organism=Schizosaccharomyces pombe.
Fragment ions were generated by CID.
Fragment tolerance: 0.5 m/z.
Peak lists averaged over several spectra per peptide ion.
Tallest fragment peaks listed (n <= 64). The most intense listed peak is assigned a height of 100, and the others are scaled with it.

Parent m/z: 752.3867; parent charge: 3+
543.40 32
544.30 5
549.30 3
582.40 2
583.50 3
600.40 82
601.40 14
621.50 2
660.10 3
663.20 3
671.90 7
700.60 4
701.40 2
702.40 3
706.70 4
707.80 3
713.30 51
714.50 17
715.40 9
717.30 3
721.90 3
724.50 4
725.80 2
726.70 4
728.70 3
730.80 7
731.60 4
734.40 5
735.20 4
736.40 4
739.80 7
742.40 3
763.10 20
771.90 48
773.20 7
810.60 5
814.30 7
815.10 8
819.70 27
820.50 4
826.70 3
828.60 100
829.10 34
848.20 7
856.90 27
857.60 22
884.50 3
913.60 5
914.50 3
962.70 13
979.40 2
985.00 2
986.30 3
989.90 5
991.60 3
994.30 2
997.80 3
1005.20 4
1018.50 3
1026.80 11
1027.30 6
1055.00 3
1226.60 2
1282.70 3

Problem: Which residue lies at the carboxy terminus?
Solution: K (lysine).

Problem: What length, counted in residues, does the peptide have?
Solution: Its length is 22 residues.

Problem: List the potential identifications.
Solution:
  GHQIIGPFEDFTSIIGPNGAGK [99%]

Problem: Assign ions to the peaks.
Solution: b15 2+ at 828.60, y7 at 600.40, y8 at 713.30, b14 2+ at 771.90, y6 at 543.40, b15-H2O 2+ at 819.70, b16 2+ at 856.90, b14-H2O 2+ at 763.10, y7 isotope at 601.40, b18 2+ at 962.70, b20 2+ at 1026.80, b12 2+ at 671.90, y10 at 913.60, y6 isotope at 544.30, b5 at 549.30, y9 at 826.70, y10 isotope at 914.50, b11 2+ at 621.50

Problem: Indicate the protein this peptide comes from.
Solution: Structural maintenance of chromosomes protein 1 (psm1, O94383), residues 17 to 38.

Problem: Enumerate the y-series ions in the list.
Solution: y6, y7, y8, y9 and y10.

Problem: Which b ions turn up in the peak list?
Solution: b5, b11, b12, b14, b15, b16, b18 and b20.

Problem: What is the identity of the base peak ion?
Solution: The ion observed at m/z 828.60 is b15 2+. It represents the first 15 residues (GHQIIGPFEDFTSII), charge 2+.